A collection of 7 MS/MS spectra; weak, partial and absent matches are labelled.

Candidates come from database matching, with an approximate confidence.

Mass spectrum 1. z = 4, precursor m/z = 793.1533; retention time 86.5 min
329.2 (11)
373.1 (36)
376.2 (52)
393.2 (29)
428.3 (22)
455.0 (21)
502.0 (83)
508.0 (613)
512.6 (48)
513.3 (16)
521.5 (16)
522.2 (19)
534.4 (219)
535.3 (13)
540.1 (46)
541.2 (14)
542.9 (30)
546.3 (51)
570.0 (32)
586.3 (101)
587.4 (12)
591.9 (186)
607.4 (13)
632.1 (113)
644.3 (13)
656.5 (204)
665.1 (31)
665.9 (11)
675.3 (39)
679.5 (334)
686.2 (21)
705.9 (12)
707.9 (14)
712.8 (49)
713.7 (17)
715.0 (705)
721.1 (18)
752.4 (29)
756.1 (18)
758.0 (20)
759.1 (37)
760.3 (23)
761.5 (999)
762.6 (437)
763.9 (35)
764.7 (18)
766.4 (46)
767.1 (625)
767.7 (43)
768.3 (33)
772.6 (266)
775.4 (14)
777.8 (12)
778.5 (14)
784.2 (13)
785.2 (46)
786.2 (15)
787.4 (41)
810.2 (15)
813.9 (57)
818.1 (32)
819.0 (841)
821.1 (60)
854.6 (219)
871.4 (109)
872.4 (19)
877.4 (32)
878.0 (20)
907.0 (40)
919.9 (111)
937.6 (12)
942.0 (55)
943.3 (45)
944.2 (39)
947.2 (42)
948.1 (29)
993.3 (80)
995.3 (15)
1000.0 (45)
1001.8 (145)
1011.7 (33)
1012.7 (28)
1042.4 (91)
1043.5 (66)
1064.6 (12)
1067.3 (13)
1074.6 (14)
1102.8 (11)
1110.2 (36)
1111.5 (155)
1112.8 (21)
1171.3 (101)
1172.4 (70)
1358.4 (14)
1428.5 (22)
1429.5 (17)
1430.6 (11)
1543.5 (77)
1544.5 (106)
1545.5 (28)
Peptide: (+229.16)-VWGNVGTVEWADPIEDPDPEVM(+57.02)AK(+229.16)
Posterior probability: 0.35
Measured neutral mass: 3168.584 Da
What each peak is: 376.2 y1; 813.9 y12²⁺; 871.4 y13²⁺; 907.0 y14²⁺; 686.2 b4; 785.2 b5; 1042.4 b8; 1171.3 b9; 679.5 b10²⁺; 1428.5 b11; 715.0 b11²⁺; 1543.5 b12; 772.6 b12²⁺; 877.4 b14²⁺; 942.0 b15²⁺; 786.2 b5 isotope; 1043.5 b8 isotope; 1429.5 b11 isotope

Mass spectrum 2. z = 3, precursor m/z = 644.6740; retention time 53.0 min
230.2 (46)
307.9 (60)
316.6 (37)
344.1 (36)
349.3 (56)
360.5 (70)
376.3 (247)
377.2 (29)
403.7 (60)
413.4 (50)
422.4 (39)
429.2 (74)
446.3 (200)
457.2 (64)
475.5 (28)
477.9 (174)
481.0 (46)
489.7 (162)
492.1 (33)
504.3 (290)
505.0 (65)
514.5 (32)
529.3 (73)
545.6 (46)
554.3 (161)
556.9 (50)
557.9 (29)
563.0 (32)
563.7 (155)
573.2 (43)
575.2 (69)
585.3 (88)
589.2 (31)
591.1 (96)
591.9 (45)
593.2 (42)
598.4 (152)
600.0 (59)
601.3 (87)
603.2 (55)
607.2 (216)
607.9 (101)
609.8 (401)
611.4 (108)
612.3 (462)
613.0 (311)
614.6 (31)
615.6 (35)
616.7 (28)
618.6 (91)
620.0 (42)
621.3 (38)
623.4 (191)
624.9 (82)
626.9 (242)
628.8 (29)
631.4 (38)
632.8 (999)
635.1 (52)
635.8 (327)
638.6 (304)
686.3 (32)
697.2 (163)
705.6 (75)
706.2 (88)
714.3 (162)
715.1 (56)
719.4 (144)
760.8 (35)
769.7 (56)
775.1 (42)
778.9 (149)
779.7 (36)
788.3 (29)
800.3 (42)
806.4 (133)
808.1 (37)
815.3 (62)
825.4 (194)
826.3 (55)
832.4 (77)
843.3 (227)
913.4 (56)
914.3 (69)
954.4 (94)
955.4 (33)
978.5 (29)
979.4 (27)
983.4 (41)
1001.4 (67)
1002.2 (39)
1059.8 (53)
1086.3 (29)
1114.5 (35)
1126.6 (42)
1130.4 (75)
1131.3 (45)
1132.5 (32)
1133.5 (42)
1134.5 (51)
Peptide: (+229.16)-ALDPAQEN(+0.98)GSSQQK(+229.16)
Posterior probability: 0.95
Bond coverage: 8 of 13
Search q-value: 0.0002
From protein: Endoribonuclease Dicer (Dicer1, Q8R418)
Position in protein: 1598-1611
Measured neutral mass: 1931.000 Da
What each peak is: 376.3 y1; 504.3 y2; 719.4 y4; 806.4 y5; 978.5 y7; 489.7 y7²⁺; 554.3 y8²⁺; 618.6 y9²⁺; 529.3 b3; 697.2 b5; 825.4 b6; 954.4 b7; 477.9 b7²⁺; 563.7 b9²⁺; 607.2 b10²⁺; 778.9 b13²⁺; 598.4 a4 or b10-H2O²⁺; 638.6 parent-H2O³⁺; 377.2 y1 isotope; 826.3 b6 isotope; 955.4 b7 isotope

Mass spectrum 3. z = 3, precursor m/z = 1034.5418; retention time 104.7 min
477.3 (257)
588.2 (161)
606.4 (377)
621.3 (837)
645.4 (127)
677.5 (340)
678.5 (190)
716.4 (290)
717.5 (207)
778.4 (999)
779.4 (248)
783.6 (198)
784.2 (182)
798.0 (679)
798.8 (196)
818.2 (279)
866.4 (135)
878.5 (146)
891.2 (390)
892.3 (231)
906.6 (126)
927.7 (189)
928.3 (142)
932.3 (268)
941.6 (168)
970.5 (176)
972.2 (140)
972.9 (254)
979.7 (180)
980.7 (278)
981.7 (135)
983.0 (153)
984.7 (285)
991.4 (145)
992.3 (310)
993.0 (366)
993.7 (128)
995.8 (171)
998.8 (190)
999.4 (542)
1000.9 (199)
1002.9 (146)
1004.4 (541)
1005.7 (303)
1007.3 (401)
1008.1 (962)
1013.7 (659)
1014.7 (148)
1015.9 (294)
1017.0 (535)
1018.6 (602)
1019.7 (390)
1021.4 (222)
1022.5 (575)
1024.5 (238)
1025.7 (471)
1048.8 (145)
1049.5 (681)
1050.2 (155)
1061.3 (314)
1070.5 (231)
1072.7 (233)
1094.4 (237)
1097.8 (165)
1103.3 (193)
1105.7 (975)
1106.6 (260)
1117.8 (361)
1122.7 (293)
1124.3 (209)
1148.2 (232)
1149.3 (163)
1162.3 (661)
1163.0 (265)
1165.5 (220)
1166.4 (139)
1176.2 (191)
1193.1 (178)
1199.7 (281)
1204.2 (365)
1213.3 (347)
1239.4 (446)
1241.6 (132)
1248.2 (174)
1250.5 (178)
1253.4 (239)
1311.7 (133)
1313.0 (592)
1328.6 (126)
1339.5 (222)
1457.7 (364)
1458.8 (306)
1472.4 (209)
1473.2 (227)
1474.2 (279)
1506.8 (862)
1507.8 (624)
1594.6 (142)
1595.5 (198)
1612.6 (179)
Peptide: (+229.16)-IQSSAPQEEEEHPYELLLTAETK(+229.16) picked at isotope +1
Posterior probability: 0.99
Bond coverage: 14 of 22
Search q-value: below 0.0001
Measured neutral mass: 3100.604 Da (M+1 peak)
What each peak is: 477.3 y2; 606.4 y3; 677.5 y4; 778.4 y5; 1117.8 y8; 1506.8 y11; 1015.9 y15²⁺; 1193.1 y18²⁺; 645.4 b4; 716.4 b5; 941.6 b7; 1070.5 b8; 1328.6 b10; 1457.7 b11; 1594.6 b12; 798.0 b12²⁺; 992.3 b15²⁺; 1048.8 b16²⁺; 1105.7 b17²⁺; 1162.3 b18²⁺; 1248.2 b20²⁺; 1313.0 b21²⁺; 678.5 y4 isotope; 779.4 y5 isotope; 1458.8 b11 isotope; 1507.8 y11 isotope

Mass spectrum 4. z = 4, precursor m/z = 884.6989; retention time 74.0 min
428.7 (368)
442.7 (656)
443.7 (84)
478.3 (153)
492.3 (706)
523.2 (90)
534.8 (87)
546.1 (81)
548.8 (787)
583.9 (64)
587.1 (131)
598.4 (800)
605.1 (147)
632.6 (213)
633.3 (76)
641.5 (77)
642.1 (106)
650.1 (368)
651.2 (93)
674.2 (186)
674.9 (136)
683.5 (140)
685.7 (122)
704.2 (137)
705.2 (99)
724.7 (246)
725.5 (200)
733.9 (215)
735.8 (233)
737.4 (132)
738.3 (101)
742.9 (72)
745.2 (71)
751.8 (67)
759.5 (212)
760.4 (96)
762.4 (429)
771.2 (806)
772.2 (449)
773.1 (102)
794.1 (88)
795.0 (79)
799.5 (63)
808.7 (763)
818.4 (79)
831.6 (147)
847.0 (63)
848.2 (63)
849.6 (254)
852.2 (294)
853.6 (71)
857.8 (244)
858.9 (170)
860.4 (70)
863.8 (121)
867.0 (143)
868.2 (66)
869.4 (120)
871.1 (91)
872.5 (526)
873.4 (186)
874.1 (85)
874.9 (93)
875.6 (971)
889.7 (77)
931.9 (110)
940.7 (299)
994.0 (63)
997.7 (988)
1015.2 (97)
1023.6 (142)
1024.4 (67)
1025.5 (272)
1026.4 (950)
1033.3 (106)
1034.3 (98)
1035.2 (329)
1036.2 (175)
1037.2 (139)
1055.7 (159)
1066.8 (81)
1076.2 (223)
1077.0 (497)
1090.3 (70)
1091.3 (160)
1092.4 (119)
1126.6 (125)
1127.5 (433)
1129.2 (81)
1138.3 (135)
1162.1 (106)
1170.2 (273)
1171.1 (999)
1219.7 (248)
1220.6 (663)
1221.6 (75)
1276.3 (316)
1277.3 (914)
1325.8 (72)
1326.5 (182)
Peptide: (+229.16)-EYQPHVIVSTTGPNPFN(+0.98)TLTDRELEEYR
Posterior probability: 0.30
Lower-ranked matches: (+229.16)-EYQPHVIVSTTGPNPFNTLTDRELEEYR picked at isotope +1 [0.30]; (+229.16)-EYQPHVIVSTTGPN(+0.98)PFNTLTDRELEEYR [0.25]
The 1 Da shift has two readings: isotope or deamidation.
From protein: Alpha-adducin (Add1, Q9QYC0)
Position in protein: 549-576
Measured neutral mass: 3534.766 Da
What each peak is under the best match: 1026.4 y17²⁺; 1077.0 y18²⁺; 1127.5 y19²⁺; 1171.1 y20²⁺; 1220.6 y21²⁺; 1277.3 y22²⁺; 442.7 b5²⁺; 492.3 b6²⁺; 548.8 b7²⁺; 598.4 b8²⁺; 642.1 b9²⁺; 742.9 b11²⁺

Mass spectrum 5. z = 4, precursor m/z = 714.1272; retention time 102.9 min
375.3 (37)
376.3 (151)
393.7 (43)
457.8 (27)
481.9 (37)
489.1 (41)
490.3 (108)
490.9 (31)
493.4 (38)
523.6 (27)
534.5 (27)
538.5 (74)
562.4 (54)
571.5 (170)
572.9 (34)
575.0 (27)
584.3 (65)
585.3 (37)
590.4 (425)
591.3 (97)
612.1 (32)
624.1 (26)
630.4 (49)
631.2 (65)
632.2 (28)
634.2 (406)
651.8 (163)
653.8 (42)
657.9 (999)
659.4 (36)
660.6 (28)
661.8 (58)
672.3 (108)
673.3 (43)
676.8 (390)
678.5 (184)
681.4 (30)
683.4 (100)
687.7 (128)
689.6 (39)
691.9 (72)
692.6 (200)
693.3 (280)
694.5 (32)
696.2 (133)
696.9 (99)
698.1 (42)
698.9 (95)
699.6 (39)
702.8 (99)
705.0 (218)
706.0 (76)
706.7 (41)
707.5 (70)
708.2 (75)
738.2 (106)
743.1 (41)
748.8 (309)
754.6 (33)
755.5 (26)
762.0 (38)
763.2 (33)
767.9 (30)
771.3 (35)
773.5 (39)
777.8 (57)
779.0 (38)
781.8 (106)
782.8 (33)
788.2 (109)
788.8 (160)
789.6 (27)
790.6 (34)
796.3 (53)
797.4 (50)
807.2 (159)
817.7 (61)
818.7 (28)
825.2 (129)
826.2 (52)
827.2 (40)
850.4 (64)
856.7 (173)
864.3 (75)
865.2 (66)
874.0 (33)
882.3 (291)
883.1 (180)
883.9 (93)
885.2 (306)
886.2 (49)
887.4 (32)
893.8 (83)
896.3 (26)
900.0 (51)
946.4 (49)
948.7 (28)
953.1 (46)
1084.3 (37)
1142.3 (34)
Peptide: (+229.16)-DIAITSDK(+229.16)PAAAVGMAGSFTDAER picked at isotope +1
Posterior probability: 0.98
Bond coverage: 7 of 23
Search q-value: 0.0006
From protein: Kinesin-1 heavy chain (Kif5b, Q61768)
Position in protein: 395-418
Measured neutral mass: 2852.480 Da (M+1 peak)
What each peak is: 490.3 y4; 738.2 y6; 825.2 y7; 882.3 y8; 1084.3 y10; 651.8 b8²⁺; 856.7 b13²⁺; 885.2 b14²⁺; 807.2 y7-H2O or b12²⁺; 826.2 y7 isotope; 883.1 y8 isotope

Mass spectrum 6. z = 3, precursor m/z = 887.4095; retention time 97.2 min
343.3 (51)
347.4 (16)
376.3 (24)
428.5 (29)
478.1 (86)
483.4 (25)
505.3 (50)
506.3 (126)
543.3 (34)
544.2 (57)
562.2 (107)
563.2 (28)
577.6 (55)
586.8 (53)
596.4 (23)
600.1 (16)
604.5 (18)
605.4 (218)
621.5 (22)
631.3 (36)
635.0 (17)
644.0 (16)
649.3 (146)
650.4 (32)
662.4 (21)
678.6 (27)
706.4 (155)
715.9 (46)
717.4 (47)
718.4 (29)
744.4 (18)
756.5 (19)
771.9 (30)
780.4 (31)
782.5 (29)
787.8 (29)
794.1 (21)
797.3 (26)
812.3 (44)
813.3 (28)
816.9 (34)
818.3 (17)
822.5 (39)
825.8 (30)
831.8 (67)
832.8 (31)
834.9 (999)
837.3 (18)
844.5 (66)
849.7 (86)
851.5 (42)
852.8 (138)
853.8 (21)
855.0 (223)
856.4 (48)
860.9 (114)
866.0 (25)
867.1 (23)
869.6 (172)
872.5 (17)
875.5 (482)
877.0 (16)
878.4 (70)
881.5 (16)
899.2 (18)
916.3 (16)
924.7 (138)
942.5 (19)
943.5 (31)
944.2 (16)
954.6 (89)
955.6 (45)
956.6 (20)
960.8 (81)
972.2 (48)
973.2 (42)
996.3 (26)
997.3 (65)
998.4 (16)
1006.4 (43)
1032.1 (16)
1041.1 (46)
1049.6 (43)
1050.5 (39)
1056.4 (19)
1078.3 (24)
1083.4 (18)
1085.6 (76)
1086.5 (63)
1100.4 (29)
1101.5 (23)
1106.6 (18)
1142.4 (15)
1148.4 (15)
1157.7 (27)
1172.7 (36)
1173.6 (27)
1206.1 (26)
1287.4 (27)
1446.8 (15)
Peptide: (+229.16)-GPVLC(+57.02)VVMSSNGEQC(+57.02)YSGGTDGR picked at isotope +1
Posterior probability: 0.99
Bond coverage: 11 of 22
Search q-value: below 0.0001
From protein: Striatin (Strn, O55106)
Position in protein: 517-539
Measured neutral mass: 2659.207 Da (M+1 peak)
What each peak is: 505.3 y5; 562.2 y6; 649.3 y7; 812.3 y8; 1100.4 y10; 787.8 y15²⁺; 483.4 b3; 596.4 b4; 954.6 b7; 1085.6 b8; 1172.7 b9; 715.9 b12²⁺; 780.4 b13²⁺; 924.7 b15²⁺; 1049.6 b17²⁺; 544.2 y6-H2O; 631.3 y7-H2O; 563.2 y6 isotope; 650.4 y7 isotope; 813.3 y8 isotope; 955.6 b7 isotope; 1086.5 b8 isotope; 1101.5 y10 isotope; 1173.6 b9 isotope

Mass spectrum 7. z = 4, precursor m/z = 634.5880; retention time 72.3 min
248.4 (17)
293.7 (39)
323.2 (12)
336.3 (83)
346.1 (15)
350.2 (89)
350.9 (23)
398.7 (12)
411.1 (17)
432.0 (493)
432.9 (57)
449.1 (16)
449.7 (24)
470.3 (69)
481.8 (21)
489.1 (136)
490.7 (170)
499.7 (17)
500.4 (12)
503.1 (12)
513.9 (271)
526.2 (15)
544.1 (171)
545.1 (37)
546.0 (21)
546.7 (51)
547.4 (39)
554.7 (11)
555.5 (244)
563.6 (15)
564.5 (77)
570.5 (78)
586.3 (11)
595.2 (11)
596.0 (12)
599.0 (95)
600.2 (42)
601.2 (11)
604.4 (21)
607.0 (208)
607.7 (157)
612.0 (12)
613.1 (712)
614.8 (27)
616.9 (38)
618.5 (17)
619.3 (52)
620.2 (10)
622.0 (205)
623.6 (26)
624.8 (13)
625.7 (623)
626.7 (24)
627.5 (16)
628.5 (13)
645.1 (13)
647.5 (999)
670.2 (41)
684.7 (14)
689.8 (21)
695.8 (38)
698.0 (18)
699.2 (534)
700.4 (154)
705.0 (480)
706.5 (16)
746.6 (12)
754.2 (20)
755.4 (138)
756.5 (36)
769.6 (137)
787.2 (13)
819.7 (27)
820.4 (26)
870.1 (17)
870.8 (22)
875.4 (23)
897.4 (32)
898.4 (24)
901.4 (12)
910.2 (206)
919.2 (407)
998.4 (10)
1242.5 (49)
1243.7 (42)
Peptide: (+229.16)-VC(+57.02)PLPTTEDPGLPFHPN(+0.98)GK(+229.16)
Posterior probability: 0.80
Measured neutral mass: 2534.323 Da
What each peak is: 513.9 y7²⁺; 570.5 y8²⁺; 599.0 y9²⁺; 647.5 y10²⁺; 432.0 y10³⁺; 705.0 y11²⁺; 769.6 y12²⁺; 919.2 y15²⁺; 489.1 b2; 350.2 b4²⁺; 897.4 b6; 1242.5 b9; 622.0 b9²⁺; 755.4 b12²⁺; 910.2 y15-H2O²⁺; 689.8 b11-H2O²⁺; 613.1 y15³⁺ or b9-H2O²⁺; 699.2 b11²⁺ or b4; 1243.7 b9 isotope

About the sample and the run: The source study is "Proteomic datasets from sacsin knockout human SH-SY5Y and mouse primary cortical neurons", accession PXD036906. Organism(s): Mus musculus. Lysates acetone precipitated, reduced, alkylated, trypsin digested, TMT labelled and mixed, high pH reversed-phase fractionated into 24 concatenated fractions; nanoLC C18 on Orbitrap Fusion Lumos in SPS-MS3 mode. Proteolytic enzyme: trypsin. Fragmentation was carried out by CID. Low-resolution MS/MS; allow 0.5 m/z on fragment masses.